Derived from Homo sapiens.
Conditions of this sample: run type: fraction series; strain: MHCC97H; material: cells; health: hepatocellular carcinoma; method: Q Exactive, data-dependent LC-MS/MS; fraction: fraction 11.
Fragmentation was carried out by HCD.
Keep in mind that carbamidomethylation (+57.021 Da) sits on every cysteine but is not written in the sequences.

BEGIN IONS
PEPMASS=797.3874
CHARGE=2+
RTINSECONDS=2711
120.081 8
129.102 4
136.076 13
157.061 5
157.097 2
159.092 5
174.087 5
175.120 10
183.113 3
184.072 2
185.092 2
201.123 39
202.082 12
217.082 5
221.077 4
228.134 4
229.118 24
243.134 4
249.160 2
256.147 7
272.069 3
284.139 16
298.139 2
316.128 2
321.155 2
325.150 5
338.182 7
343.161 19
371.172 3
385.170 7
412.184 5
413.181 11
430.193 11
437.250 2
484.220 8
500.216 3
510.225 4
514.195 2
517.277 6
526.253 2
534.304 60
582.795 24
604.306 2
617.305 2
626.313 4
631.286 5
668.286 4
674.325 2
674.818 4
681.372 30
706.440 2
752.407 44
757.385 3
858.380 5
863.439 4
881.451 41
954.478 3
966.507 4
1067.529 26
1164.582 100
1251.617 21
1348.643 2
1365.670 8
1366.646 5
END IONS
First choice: DLNSPWEAFPVYR - near certain, 99%
PTMs: none | Elemental formula: C75H104N18O21 | Theoretical neutral mass: 1592.7623 Da | Precursor mass error: -1.3 ppm | Matched intensity: 89% | Backbone bonds with an ion: 11 of 12 | Protein match: NADH dehydrogenase [ubiquinone] iron-sulfur protein 3, mitochondrial (NDUFS3, O75489) | Location: 234-246 | Organism: Homo sapiens | Residues whose order the peaks leave open: D1-L2
Ion assignments: y1 175.120; y2 338.182; y3 437.250; y4 534.304; y5 681.372; y6 752.407; y7 881.451; y8 1067.529; y9 1164.582; y9(2+) 582.795; y10 1251.617; y10(2+) 626.313; y11 1365.670; b2 229.118; b3 343.161; b4 430.193; y2-NH3 321.155; y4-NH3 517.277; y7-H2O 863.439; y10-H2O(2+) 617.305; y11-NH3 1348.643; y11-H2O(2+) 674.325; y11-NH3(2+) 674.818; b3-H2O 325.150; b4-H2O 412.184; a2 201.123; int SP-CO 157.097; int NS-CO 174.087; int NS-H2O 184.072; int SP 185.092; int NS 202.082; int LN 228.134; int PW-CO 256.147; int PW 284.139; int WE 316.128; int SPW 371.172; int PWE 413.181; int PWEA 484.220; int SPWE 500.216; int PWEAF 631.286; Imm-F 120.081; Imm-Y 136.076; Imm-W 159.092